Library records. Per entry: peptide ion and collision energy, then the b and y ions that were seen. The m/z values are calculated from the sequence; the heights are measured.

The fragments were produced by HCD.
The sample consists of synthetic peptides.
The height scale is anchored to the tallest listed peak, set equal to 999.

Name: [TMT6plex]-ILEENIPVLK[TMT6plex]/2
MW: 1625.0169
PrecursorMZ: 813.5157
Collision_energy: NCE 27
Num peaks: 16
343.254 310 b1
376.276 270 y1
456.338 160 b2
489.360 150 y2
585.381 180 b3
685.481 999 y4
714.424 170 b4
798.565 90 y5
828.466 260 b5
912.608 120 y6
941.551 639 b6
1041.651 120 y7
1137.672 70 b8
1170.693 90 y8
1250.756 90 b9
1283.777 140 y9

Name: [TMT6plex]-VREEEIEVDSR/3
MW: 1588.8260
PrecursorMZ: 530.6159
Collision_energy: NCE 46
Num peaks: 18
175.119 200 y1
243.174 60 b2++
262.151 999 y2
307.695 30 b3++
329.239 60 b1
372.216 90 b4++
377.178 40 y3
436.737 230 b5++
476.246 40 y4
493.279 50 b6++
557.801 110 b7++
605.289 50 y5
664.848 20 b9++
718.373 30 y6
743.425 10 b4
847.416 10 y7
872.468 40 b5
1114.594 20 b7

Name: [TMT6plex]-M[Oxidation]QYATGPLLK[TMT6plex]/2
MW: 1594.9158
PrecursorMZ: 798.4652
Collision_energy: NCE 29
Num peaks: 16
376.276 999 y1
377.206 390 b1
489.360 370 y2
505.264 260 b2
668.328 350 b3
699.497 460 y4
739.365 380 b4
756.518 909 y5
840.412 310 b5
857.566 659 y6
897.434 260 b6
928.603 470 y7
1091.666 290 y8
1107.571 140 b8
1219.725 270 y9
1220.655 290 b9

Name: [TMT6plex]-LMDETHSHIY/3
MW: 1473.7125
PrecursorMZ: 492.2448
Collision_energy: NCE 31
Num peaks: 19
182.081 490 y1
295.165 180 y2
328.661 80 y5++
343.254 180 b1
379.185 120 y6++
432.224 80 y3
474.295 190 b2
478.739 400 b6++
519.256 120 y4
522.255 519 b7++
589.322 999 b3
590.785 689 b8++
647.327 130 b9++
656.315 250 y5
718.364 679 b4
757.363 50 y6
819.412 649 b5
956.471 410 b6
1043.503 669 b7

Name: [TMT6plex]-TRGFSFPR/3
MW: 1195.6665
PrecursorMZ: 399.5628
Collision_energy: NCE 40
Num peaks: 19
136.589 25 y2++
175.119 999 y1
210.124 51 y3++
244.163 215 b2++
272.172 898 y2
272.674 101 b3++
331.218 266 b1
346.208 114 b4++
389.724 480 b5++
419.240 303 y3
433.735 38 y7++
463.258 76 b6++
487.319 13 b2
506.272 873 y4
544.340 13 b3
653.341 190 y5
691.409 38 b4
710.362 506 y6
778.441 114 b5

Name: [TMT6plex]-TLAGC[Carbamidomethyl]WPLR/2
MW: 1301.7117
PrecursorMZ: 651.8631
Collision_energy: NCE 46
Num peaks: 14
175.119 999 y1
288.203 50 y2
331.218 639 b1
385.256 310 y3
444.302 500 b2
515.339 500 b3
571.335 120 y4
572.361 579 b4
731.366 40 y5
732.391 410 b5
788.387 70 y6
859.424 90 y7
918.471 30 b6
972.508 60 y8

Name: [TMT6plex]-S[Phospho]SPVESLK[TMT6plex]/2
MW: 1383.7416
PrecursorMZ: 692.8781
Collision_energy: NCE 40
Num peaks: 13
376.276 999 y1
397.169 330 b1
451.281 30 y6++
484.201 40 b2
489.360 300 y2
576.392 619 y3
581.253 20 b3
680.322 30 b4
705.434 340 y4
804.503 80 y5
809.364 40 b5
901.556 490 y6
988.588 170 y7

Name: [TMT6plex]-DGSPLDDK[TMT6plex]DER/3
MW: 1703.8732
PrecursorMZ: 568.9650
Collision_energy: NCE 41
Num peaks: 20
175.119 350 y1
304.162 999 y2
345.197 130 b1
388.727 90 y4++
402.219 80 b2
419.188 20 y3
446.240 120 y5++
489.251 400 b3
503.754 20 y6++
608.822 50 y8++
643.853 30 b8++
680.849 80 y10++
699.387 50 b5
701.367 260 b9++
765.888 60 b10++
814.414 140 b6
891.473 10 y5
929.441 100 b7
1006.500 10 y6
1216.637 20 y8

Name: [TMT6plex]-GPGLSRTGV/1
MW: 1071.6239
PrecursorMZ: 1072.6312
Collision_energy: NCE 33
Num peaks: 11
287.192 350 b1
432.257 190 y4
441.266 220 b3
519.289 160 y5
554.350 549 b4
632.373 120 y6
641.382 330 b5
786.447 529 y8
797.483 999 b6
898.531 330 b7
955.552 260 b8